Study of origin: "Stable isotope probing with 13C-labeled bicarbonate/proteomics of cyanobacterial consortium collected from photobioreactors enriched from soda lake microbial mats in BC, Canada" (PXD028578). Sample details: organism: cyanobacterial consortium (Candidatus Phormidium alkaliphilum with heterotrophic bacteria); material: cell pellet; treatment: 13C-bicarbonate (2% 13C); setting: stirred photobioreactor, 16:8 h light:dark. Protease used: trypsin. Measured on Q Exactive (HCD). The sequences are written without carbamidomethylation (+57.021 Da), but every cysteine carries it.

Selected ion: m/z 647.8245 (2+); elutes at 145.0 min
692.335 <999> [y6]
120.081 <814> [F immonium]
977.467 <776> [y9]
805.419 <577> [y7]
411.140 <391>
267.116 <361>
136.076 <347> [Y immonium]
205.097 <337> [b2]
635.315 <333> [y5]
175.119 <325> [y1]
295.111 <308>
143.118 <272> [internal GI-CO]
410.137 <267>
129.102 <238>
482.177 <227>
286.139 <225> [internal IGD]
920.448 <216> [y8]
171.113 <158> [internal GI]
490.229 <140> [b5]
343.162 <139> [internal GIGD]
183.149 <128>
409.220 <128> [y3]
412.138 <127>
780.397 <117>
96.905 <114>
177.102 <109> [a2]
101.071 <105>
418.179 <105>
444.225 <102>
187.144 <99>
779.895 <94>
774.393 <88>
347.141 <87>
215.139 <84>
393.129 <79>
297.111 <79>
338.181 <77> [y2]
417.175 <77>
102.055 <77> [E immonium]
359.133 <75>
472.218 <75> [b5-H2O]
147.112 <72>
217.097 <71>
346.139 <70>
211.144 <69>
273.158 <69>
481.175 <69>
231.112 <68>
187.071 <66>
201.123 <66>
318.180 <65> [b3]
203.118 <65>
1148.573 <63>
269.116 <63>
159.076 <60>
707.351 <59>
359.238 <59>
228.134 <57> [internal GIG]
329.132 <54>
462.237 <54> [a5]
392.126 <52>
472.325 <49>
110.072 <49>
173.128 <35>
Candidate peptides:
1. FGIGDLGPEAYR [0.99]
Mods: none
Elemental formula: C59H87N15O18
Explained intensity: 58%
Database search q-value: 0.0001
Order taken from the database: F1-G2, P8-E9